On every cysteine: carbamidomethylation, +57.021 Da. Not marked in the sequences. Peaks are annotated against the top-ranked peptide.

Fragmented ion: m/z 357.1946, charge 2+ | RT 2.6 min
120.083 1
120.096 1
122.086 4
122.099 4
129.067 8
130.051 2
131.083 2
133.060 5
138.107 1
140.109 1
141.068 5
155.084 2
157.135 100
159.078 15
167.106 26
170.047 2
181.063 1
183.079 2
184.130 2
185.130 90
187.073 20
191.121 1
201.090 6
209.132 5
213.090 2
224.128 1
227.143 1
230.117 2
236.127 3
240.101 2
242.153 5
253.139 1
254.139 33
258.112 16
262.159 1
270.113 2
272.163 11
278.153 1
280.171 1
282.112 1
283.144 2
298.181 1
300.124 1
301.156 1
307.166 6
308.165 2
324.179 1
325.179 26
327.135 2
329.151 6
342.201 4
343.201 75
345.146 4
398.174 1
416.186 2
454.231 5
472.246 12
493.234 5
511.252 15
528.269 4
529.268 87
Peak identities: 129.07 internal AG; 131.08 internal AS-CO; 141.07 internal AS-H2O; 157.14 a2; 159.08 internal AS; 183.08 internal EA-H2O; 185.13 b2; 187.07 internal GE; 201.09 internal EA; 240.10 internal AGE-H2O; 242.15 b3; 258.11 internal AGE; 272.16 y2; 329.15 internal AGEA; 343.20 y3; 345.15 internal GEAS; 454.23 y4-H2O; 472.25 y4; 529.27 b6
Candidate: IAGEASR(+10)
How sure: strong
Modifications: a heavy SILAC label on R7 | Elemental formula: C22[13C]6H50N6[15N]4O11 | Calculated monoisotopic mass: 712.3743 Da | Cleavages seen: 5 of 6 | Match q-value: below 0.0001 | Neutral mass: 712.375 Da | Order taken from the database: I1-A2

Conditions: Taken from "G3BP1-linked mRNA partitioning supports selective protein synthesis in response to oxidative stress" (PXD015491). The sample material stems from Homo sapiens. Sample details: strain: PC-3; material: cells; extract: streptavidin pull-down of APEX-biotinylated proteins; silac mix: light empty-vector APEX control and heavy APEX-G3BP1. The proteins underwent trypsin digestion. Acquired on Orbitrap Fusion Lumos with HCD.